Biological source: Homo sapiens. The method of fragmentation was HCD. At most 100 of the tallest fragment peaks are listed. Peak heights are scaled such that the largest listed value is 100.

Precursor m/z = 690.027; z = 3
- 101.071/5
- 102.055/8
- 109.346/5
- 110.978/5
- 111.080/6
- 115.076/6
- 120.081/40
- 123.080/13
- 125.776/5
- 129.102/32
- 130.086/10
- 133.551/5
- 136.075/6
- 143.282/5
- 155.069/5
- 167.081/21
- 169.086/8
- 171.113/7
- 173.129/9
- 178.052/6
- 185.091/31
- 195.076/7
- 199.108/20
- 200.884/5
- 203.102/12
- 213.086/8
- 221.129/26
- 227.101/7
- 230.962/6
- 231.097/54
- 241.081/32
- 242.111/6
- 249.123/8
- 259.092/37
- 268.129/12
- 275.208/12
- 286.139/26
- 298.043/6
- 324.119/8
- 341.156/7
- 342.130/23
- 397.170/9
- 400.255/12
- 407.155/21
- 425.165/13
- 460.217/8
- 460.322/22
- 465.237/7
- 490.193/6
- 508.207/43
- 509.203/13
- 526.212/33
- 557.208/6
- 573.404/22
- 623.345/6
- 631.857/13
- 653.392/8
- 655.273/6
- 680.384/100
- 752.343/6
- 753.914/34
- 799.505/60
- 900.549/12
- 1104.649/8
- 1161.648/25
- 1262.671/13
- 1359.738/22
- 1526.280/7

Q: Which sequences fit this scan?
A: EETTTFPTGGFTPEIGKKK (high)

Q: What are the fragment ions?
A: 102.055 = a1 | 120.081 = imm. F | 129.102 = y1-H2O | 130.086 = y1-NH3 | 171.113 = int. IG | 185.091 = int. TT-H2O | 199.108 = int. PT | 203.102 = int. TT | 221.129 = int. TF-CO | 227.101 = int. PE | 231.097 = a2 | 241.081 = b2-H2O | 249.123 = int. TF | 259.092 = b2 | 275.208 = y2 | 342.130 = b3-H2O | 400.255 = y7^2 | 460.217 = int. PTGGF | 460.322 = y4 | 573.404 = y5 | 623.345 = y12-NH3^2 | 631.857 = y12^2 | 653.392 = int. PEIGKK | 680.384 = y13^2 | 753.914 = y14^2 | 799.505 = y7 | 900.549 = y8 | 1104.649 = y10 | 1161.648 = y11 | 1359.738 = y13

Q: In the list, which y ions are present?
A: y2, y4, y5, y7, y8, y10, y11, y12, y13 and y14.